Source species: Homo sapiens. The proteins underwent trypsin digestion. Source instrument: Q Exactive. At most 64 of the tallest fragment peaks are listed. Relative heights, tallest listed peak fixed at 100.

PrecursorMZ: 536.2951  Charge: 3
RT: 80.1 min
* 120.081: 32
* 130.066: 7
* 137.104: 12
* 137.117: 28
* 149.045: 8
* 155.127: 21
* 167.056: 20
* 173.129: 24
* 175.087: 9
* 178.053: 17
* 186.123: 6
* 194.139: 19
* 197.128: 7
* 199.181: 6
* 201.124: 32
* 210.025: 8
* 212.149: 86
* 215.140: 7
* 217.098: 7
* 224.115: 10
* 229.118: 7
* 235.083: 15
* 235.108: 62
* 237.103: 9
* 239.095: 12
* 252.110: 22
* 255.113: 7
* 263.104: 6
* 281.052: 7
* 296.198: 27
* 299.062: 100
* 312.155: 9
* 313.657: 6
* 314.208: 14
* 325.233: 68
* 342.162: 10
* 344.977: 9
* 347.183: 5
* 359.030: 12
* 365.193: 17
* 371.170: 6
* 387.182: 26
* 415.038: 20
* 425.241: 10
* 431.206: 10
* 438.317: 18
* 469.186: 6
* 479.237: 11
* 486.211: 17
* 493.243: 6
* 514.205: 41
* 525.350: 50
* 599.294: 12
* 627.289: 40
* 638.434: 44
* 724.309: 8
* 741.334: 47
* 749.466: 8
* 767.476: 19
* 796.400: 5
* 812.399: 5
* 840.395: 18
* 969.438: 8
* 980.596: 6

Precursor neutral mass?
1605.863 Da, obtained as 3 × (m/z − 1.00728).

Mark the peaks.
| m/z | ion |
|---|---|
| 120.081 | F immonium |
| 137.117 | y(1)-H2O+ |
| 155.127 | y(1)+ |
| 173.129 | internal LS-CO |
| 194.139 | y(2)-H2O+ |
| 201.124 | internal LS |
| 212.149 | y(2)+ |
| 224.115 | internal NH-CO |
| 229.118 | internal VE |
| 235.108 | a(2)+ |
| 252.110 | internal NH |
| 263.104 | b(2)+ |
| 296.198 | internal LSL-H2O |
| 314.208 | internal LSL |
| 325.233 | y(3)+ |
| 365.193 | internal NHI |
| 371.170 | b(6)++ |
| 438.317 | y(4)+ |
| 479.237 | internal NHIN |
| 486.211 | a(4)+ |
| 514.205 | b(4)+ |
| 525.350 | y(5)+ |
| 599.294 | a(5)+ |
| 627.289 | b(5)+ |
| 638.434 | y(6)+ |
| 724.309 | b(6)-NH3+ |
| 741.334 | b(6)+ |
| 749.466 | y(7)-H2O+ |
| 767.476 | y(7)+ |
| 840.395 | b(7)+ |
| 969.438 | b(8)+ |
| 980.596 | y(9)+ |

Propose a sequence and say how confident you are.
DFNHINVELSLLGK(+8.01)
Estimated probability: 99%